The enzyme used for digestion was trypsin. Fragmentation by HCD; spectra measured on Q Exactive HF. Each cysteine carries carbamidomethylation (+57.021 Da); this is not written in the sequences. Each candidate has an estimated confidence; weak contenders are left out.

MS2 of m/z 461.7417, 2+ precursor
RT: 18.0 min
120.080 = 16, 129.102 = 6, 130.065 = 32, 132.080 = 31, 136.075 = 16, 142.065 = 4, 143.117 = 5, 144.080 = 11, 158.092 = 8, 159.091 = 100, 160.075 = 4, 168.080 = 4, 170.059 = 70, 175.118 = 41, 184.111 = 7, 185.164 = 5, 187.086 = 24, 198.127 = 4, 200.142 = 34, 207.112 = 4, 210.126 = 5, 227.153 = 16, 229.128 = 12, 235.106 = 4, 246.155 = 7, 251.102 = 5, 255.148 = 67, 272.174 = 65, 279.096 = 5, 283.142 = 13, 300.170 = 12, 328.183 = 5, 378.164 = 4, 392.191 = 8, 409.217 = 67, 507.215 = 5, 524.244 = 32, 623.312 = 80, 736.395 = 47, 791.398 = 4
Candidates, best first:
1. WLVDYAR, probability 0.99
Mods: none
Monoisotopic mass: 921.4709 Da
Mass error: -2.2 ppm
Explained intensity: 59%
Bonds covered: 6 of 6
Explained peaks:
120.080 = 16 <none>, 129.102 = 6 <none>, 130.065 = 32 <none>, 132.080 = 31 <none>, 136.075 = 16 <Y immonium>, 142.065 = 4 <none>, 143.117 = 5 <none>, 144.080 = 11 <none>, 158.092 = 8 <y1-NH3>, 159.091 = 100 <W immonium>, 160.075 = 4 <none>, 168.080 = 4 <none>, 170.059 = 70 <none>, 175.118 = 41 <y1>, 184.111 = 7 <none>, 185.164 = 5 <none>, 187.086 = 24 <none>, 198.127 = 4 <none>, 200.142 = 34 <none>, 207.112 = 4 <internal YA-CO>, 210.126 = 5 <none>, 227.153 = 16 <none>, 229.128 = 12 <y2-NH3>, 235.106 = 4 <internal YA>, 246.155 = 7 <y2>, 251.102 = 5 <internal DY-CO>, 255.148 = 67 <none>, 272.174 = 65 <a2>, 279.096 = 5 <internal DY>, 283.142 = 13 <none>, 300.170 = 12 <b2>, 328.183 = 5 <internal LVD>, 378.164 = 4 <internal VDY>, 392.191 = 8 <y3-NH3>, 409.217 = 67 <y3>, 507.215 = 5 <y4-NH3>, 524.244 = 32 <y4>, 623.312 = 80 <y5>, 736.395 = 47 <y6>, 791.398 = 4 <none>